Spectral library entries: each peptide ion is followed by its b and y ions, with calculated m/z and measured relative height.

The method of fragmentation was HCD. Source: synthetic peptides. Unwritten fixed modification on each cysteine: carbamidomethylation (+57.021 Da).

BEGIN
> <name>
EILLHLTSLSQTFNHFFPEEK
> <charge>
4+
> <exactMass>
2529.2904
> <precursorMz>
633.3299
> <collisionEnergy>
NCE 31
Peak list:
147.113, 27 = y1
243.134, 39 = b2
276.155, 44 = y2
467.227, 15 = y7 2+
502.251, 79 = y4
597.783, 14 = y9 2+
648.306, 79 = y10 2+
649.319, 38 = y5
688.006, 31 = y17 3+
712.336, 30 = y11 2+
725.701, 24 = y18 3+
755.852, 100 = y12 2+
763.395, 40 = y19 3+
796.388, 30 = y6
801.090, 20 = y20 3+
812.394, 28 = y13 2+
855.910, 30 = y14 2+
906.434, 41 = y15 2+
962.976, 35 = y16 2+
END

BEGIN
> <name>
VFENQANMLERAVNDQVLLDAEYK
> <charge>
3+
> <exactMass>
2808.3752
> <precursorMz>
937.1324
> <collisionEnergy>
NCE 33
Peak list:
147.113, 30 = y1
247.144, 71 = b2
310.176, 100 = y2
376.187, 17 = b3
439.219, 17 = y3
490.230, 12 = b4
510.256, 73 = y4
618.288, 12 = b5
625.283, 44 = y5
702.340, 4 = b12 2+
738.367, 46 = y6
739.380, 12 = y13 2+
817.431, 14 = y14 2+
851.451, 53 = y7
938.494, 15 = y16 2+
950.519, 17 = y8
1004.014, 13 = y17 2+
1061.036, 21 = y18 2+
1078.578, 15 = y9
1096.554, 22 = y19 2+
1160.584, 9 = y20 2+
1193.605, 9 = y10
1217.605, 15 = y21 2+
1282.126, 14 = y22 2+
1307.648, 16 = y11
1355.661, 4 = y23 2+
END

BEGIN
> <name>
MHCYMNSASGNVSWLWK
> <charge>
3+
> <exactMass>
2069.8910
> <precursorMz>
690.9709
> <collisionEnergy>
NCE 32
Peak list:
147.113, 59 = y1
269.107, 77 = b2
333.192, 71 = y2
429.137, 38 = b3
446.276, 49 = y3
462.662, 35 = b7 2+
592.201, 41 = b4
632.355, 43 = y4
719.388, 100 = y5
723.241, 61 = b5
818.456, 38 = y6
837.284, 26 = b6
924.316, 26 = b7
932.499, 31 = y7
989.520, 44 = y8
995.353, 18 = b8
1076.552, 87 = y9
END

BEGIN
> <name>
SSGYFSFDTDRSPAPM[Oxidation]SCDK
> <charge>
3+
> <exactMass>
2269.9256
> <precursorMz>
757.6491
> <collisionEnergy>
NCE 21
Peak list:
147.113, 2 = y1
175.071, 28 = b2
232.093, 12 = b3
262.140, 2 = y2
377.149, 11 = y6 2+
395.156, 28 = b4
461.194, 6 = y8 2+
504.710, 1 = y9 2+
509.202, 1 = y4
542.225, 16 = b5
582.760, 3 = y10 2+
629.257, 4 = b6
632.267, 2 = b11 2+
640.274, 4 = y11 2+
675.784, 3 = b12 2+
690.798, 9 = y12 2+
724.310, 1 = b13 2+
748.311, 26 = y13 2+
753.291, 10 = y6
759.828, 4 = b14 2+
776.325, 1 = b7
821.845, 32 = y14 2+
824.328, 1 = y7
865.361, 82 = y15 2+
891.352, 1 = b8
921.380, 5 = y8
938.896, 100 = y16 2+
1008.412, 1 = y9
1020.427, 12 = y17 2+
1048.938, 39 = y18 2+
1092.454, 2 = y19 2+
1350.560, 1 = b12
END